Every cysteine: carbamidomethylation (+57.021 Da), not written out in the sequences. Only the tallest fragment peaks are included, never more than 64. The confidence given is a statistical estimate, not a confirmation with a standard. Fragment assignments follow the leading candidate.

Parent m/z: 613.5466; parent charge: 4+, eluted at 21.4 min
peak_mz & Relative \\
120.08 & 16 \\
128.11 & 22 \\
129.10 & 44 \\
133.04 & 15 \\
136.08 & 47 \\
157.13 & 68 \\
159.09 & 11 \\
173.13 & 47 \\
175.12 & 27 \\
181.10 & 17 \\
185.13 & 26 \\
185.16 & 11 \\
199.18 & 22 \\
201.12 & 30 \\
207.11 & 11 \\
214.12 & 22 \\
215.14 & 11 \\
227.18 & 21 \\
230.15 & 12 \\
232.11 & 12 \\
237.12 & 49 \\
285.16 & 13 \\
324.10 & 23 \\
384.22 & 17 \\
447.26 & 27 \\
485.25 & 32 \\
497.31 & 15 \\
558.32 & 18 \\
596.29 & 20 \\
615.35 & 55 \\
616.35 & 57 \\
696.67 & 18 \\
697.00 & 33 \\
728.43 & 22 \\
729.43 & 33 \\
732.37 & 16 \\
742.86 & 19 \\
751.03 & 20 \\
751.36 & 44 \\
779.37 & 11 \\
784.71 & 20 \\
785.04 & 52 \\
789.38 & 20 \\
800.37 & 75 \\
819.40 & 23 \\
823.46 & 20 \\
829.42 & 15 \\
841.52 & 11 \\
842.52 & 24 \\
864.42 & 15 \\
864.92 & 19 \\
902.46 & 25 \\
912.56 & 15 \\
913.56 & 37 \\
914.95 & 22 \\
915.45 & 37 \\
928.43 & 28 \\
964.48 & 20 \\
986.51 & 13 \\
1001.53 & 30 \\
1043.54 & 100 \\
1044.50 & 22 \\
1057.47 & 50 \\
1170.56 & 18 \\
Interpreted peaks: 175.12: y1 | 485.25: y3 | 800.37: y5 | 928.43: y6 | 1057.47: y7 | 1170.56: y8 | 742.86: y11++ | 864.42: y13++ | 914.95: y14++ | 964.48: y15++ | 1044.50: y16++ | 696.67: y16+++ | 751.03: y17+++ | 784.71: y18+++ | 201.12: b2 | 596.29: y4-H2O | 173.13: a2 | 120.08: imm(F) | 133.04: imm(C(cam)) | 136.08: imm(Y) | 159.09: imm(W) | 697.00: y16+++ isotope | 751.36: y17+++ isotope | 785.04: y18+++ isotope | 864.92: y13++ isotope | 915.45: y14++ isotope
Possible sequences:
- VTYCVTKDGEKIEQWEYFR (confidence 0.99)
Chemical formula: C111H163N27O34S | Share of listed intensity explained: 43% | Bonds covered: 13 of 18 | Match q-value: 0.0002 | Observed mass: 2450.157 Da | Order taken from the database: K7-D8, G9-K11, W15-E16, Y17-F18
Probably mixed in: GGVVALLGPTGVGK, 2+, precursor 612.87. Ions: 214.12: b3 | 384.22: b5 | 497.31: b6 | 558.32: y6 | 615.35: y7 | 728.43: y8 | 841.52: y9

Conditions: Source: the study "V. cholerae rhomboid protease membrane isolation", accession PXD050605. The sample under study is from Vibrio cholerae O1 biovar El Tor str. N16961. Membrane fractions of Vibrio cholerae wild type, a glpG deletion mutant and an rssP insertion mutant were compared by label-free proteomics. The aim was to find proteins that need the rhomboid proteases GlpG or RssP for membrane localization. Experimental condition: strain: N16961; material: membrane fraction; fraction: gel band 10. enzyme=trypsin. Note that the instrument was Orbitrap Fusion Lumos.